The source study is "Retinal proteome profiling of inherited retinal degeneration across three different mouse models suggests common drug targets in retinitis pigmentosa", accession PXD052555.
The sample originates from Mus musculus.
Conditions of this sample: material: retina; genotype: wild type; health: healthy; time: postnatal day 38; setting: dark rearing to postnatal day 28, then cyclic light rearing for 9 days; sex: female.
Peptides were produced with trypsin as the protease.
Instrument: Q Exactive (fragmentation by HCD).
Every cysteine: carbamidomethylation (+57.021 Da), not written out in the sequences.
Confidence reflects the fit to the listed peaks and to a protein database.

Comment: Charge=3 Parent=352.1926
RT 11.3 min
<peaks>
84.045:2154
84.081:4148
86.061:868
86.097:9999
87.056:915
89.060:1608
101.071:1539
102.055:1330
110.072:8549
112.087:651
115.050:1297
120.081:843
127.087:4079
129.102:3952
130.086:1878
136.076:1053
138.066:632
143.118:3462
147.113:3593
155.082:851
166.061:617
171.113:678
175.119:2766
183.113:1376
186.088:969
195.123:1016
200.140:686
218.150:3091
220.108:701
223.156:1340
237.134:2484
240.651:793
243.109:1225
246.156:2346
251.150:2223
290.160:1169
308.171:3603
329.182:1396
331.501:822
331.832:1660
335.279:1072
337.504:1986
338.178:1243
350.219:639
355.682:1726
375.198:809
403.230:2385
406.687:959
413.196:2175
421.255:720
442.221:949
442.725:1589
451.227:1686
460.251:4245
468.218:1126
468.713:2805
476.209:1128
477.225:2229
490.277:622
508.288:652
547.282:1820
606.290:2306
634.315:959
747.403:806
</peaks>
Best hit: AVHLSSGGQAK
Posterior probability: 99%
Modified residues: none
Calculated monoisotopic mass: 1053.5567 Da
Error: -0.7 ppm
Matched intensity: 60%
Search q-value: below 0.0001
Source protein: Gamma-crystallin S (Crygs, O35486)
Residues: 85-95
Protein's organism: Mus musculus
Order not shown by the fragments: A1-V2, G8-Q9
Ion assignments:
84.045,imm Q-NH3
84.081,imm K-NH3
86.097,imm L/I
87.056,GG-CO internal
101.071,imm Q
110.072,imm H
115.050,GG internal
129.102,y1-H2O
130.086,y1-NH3
143.118,a2
147.113,y1
171.113,b2
186.088,GQ internal
200.140,y2-H2O
218.150,y2
223.156,HL-CO internal
237.134,VH internal
243.109,GGQ internal
251.150,HL internal
290.160,b3-H2O
308.171,b3
329.182,y3-NH3
350.219,VHL internal
403.230,y4
421.255,b4
460.251,y5
490.277,b5-H2O
508.288,b5
547.282,y6
634.315,y7
747.403,y8